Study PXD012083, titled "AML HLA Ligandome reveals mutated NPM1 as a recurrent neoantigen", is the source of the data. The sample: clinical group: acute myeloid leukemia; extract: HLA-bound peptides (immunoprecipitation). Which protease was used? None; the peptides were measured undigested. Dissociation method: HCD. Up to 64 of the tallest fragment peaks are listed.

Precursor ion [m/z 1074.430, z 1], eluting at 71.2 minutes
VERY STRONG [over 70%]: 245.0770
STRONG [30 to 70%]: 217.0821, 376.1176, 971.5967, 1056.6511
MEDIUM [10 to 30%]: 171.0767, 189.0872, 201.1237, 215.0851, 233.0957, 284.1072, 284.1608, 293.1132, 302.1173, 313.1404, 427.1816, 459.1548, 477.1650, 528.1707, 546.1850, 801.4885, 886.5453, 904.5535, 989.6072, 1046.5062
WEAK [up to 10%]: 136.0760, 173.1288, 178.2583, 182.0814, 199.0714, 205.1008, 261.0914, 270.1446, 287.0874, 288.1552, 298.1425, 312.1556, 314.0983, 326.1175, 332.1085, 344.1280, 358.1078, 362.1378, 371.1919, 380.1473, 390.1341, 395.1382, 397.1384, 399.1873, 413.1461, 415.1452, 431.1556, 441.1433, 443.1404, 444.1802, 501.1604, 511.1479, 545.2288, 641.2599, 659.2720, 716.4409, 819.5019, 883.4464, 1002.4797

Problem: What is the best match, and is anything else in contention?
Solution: DEMTSLSEY [0.99]

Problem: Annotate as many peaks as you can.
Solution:
m/z 136.0760: imm Y
m/z 182.0814: y1
m/z 217.0821: a2
m/z 245.0770: b2
m/z 270.1446: int SLS-H2O
m/z 288.1552: int SLS
m/z 293.1132: y2-H2O
m/z 344.1280: int EMT-H2O
m/z 362.1378: int EMT
m/z 376.1176: b3
m/z 380.1473: y3-H2O
m/z 459.1548: b4-H2O
m/z 477.1650: b4
m/z 546.1850: b5-H2O
m/z 659.2720: b6-H2O

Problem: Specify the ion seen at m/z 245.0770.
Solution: m/z 245.0770 is labelled b2, which refers to the first 2 residues (DE), charge 1+.

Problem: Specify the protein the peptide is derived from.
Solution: Heat shock protein HSP 90-beta (HSP90AB1, P08238), residues 464 to 472 (other genes whose proteins hold it: 1).

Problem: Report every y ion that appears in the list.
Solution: y1.